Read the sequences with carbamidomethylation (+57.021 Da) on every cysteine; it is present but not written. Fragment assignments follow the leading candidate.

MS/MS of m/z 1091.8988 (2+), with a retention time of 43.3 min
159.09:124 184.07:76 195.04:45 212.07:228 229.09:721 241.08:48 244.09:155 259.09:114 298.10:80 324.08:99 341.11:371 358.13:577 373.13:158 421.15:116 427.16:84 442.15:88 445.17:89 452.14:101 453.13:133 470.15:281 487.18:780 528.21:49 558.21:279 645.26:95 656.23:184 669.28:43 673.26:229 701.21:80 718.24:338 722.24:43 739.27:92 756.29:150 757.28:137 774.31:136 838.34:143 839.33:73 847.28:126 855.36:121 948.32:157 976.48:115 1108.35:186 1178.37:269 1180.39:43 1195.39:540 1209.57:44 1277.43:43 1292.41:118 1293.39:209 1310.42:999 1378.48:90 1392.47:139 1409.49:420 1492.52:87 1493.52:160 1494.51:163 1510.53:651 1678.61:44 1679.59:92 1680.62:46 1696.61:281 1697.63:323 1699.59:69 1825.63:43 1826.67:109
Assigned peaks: y3+ at 421.15; y4+ at 558.21; y5+ at 718.24; y6+ at 847.28; y7+ at 948.32; y8+ at 1108.35; y9+ at 1195.39; y10+ at 1310.42; y11+ at 1409.49; y12+ at 1510.53; y13+ at 1696.61; y14+ at 1825.63; b2+ at 229.09; b3+ at 358.13; b4+ at 487.18; b5+ at 673.26; b6+ at 774.31; y2-NH3+ at 244.09; y5-NH3+ at 701.21; y9-NH3+ at 1178.37; y10-H2O+ at 1292.41; y10-NH3+ at 1293.39; y11-NH3+ at 1392.47; y12-H2O+ at 1492.52; y12-NH3+ at 1493.52; y13-H2O+ at 1678.61; y13-NH3+ at 1679.59; b2-NH3+ at 212.07; b3-NH3+ at 341.11; b4-NH3+ at 470.15; b5-NH3+ at 656.23; b6-H2O+ at 756.29; b6-NH3+ at 757.28; b7-H2O+ at 855.36; a5+ at 645.26; EE-H2O internal at 241.08; EE internal at 259.09; CH internal at 298.10; NEE internal at 373.13; EEW-H2O internal at 427.16; EEW internal at 445.17; W immonium at 159.09
Candidates:
  NNEEWTVDSCTECHCQN (confidence 99%)
Molecular formula: C84H123N27O36S3 | Theoretical neutral mass: 2181.7786 Da | Bonds covered: 13 of 16 | Protein match: Thrombospondin-1 (THBS1, P07996) | Protein's organism: Homo sapiens | Measured neutral mass: 2181.783 Da | Residues whose order the peaks leave open: C15-N17

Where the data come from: Source organism: Homo sapiens. Fragmentation: HCD.